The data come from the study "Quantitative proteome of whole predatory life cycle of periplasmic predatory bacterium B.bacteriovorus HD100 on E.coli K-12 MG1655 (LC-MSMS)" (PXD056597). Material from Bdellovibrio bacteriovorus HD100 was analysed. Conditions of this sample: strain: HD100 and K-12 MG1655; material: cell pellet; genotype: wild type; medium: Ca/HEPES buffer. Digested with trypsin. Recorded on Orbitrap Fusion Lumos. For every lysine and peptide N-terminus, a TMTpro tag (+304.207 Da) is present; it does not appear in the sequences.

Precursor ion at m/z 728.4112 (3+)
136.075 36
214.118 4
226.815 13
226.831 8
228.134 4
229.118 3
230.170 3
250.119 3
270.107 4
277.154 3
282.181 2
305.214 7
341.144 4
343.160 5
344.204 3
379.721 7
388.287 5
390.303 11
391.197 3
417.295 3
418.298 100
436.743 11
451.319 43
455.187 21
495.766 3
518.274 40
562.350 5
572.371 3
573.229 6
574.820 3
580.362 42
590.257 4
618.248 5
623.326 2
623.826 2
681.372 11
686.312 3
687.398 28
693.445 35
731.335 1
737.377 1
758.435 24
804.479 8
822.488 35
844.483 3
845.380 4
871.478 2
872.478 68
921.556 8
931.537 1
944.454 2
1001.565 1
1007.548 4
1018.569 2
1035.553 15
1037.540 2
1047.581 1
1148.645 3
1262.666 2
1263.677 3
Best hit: IPGDANYLNVELEK
Match confidence: 99%
Chemical formula: C86[13C]14H161N19[15N]4O30
Theoretical neutral mass: 2182.2131 Da
Precursor mass error: -0.6 ppm
Bond coverage: 10 of 13
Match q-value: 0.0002
Protein match: succinate dehydrogenase (sdhA, Q6MRQ0)
Protein positions: 544-557
Precursor neutral mass: 2182.212 Da
Fragment annotation:
136.075 36 imm(Y)
214.118 4 NV internal
226.815 13 none
226.831 8 none
228.134 4 LN internal
229.118 3 VE internal
230.170 3 none
250.119 3 none
270.107 4 PGD internal
277.154 3 YL internal
282.181 2 none
305.214 7 intact tag
341.144 4 PGDA internal
343.160 5 NVE internal
344.204 3 none
379.721 7 none
388.287 5 none
390.303 11 a1
391.197 3 NYL internal
417.295 3 none
418.298 100 b1
436.743 11 none
451.319 43 y1
455.187 21 PGDAN internal
495.766 3 none
518.274 40 none
562.350 5 y2-H2O
572.371 3 b3
573.229 6 none
574.820 3 none
580.362 42 y2
590.257 4 none
618.248 5 PGDANY internal
623.326 2 none
623.826 2 none
681.372 11 none
686.312 3 none
687.398 28 b4
693.445 35 y3
731.335 1 none
737.377 1 none
758.435 24 b5
804.479 8 y4-H2O
822.488 35 y4
844.483 3 a6
845.380 4 none
871.478 2 none
872.478 68 b6
921.556 8 y5
931.537 1 none
944.454 2 none
1001.565 1 none
1007.548 4 none
1018.569 2 y6-NH3
1035.553 15 none
1037.540 2 none
1047.581 1 none
1148.645 3 none
1262.666 2 b9
1263.677 3 b9 13C